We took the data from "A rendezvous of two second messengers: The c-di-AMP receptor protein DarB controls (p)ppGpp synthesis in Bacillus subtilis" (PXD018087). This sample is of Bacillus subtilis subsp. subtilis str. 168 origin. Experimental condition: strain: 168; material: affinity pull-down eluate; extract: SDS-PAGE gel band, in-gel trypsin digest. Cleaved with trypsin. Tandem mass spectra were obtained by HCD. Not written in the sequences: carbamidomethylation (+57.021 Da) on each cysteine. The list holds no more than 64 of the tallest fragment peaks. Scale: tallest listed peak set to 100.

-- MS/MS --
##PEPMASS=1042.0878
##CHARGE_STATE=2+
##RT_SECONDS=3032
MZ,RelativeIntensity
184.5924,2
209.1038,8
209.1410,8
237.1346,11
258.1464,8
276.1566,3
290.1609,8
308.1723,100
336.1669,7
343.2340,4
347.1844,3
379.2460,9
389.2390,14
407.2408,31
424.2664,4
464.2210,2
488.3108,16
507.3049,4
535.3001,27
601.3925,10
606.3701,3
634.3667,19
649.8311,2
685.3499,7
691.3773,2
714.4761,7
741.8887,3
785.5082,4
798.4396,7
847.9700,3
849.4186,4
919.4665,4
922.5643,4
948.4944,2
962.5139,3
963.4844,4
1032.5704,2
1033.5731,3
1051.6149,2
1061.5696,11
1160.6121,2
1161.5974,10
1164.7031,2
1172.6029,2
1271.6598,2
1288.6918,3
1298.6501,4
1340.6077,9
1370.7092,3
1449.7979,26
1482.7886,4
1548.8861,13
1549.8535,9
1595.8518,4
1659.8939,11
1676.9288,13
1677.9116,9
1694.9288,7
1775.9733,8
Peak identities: 276.1566 (y2 +T[Formyl]K), 389.2390 (y3 +L), 488.3108 (y4 +V), 601.3925 (y5 +L), 714.4761 (y6 +L), 785.5082 (y7 +A), 922.5643 (y8 +H), 1051.6149 (y9 +E), 1164.7031 (y10 +L), 1449.7979 (y13 +GNN), 1548.8861 (y14 +V), 1676.9288 (y15 +Q), 1775.9733 (y16 +V), 308.1723 (b3 +VAH), 407.2408 (b4 +V), 535.3001 (b5 +Q), 634.3667 (b6 +V), 691.3773 (b7 +G), 919.4665 (b9 +NN), 1032.5704 (b10 +L), 1161.5974 (b11 +E), 1298.6501 (b12 +H), 649.8311 (b12^2), 685.3499 (b13^2 +A), 1482.7886 (b14 +L), 741.8887 (b14^2), 1595.8518 (b15 +L), 798.4396 (b15^2), 1694.9288 (b16 +V), 847.9700 (b16^2), 258.1464 (y2-18), 1659.8939 (y15-17), 290.1609 (b3-18), 1677.9116 (b16-17), 379.2460 (a4), 507.3049 (a5), 606.3701 (a6), 1033.5731 (p-17^2), 209.1038 (AH internal), 209.1410 (HV-28 internal), 237.1346 (HV internal)
Top hit: VAHVQVGNNLEHALLVLT[Formyl]K (0.90)
Molecular formula: C93H155N27O27
Calculated monoisotopic mass: 2082.1586 Da
Mass error: +1.2 ppm
Share of listed intensity explained: 85%
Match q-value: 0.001
From protein: Cyclic di-AMP receptor B (darB, O31698)
Residues: 24-42
Observed mass: 2082.161 Da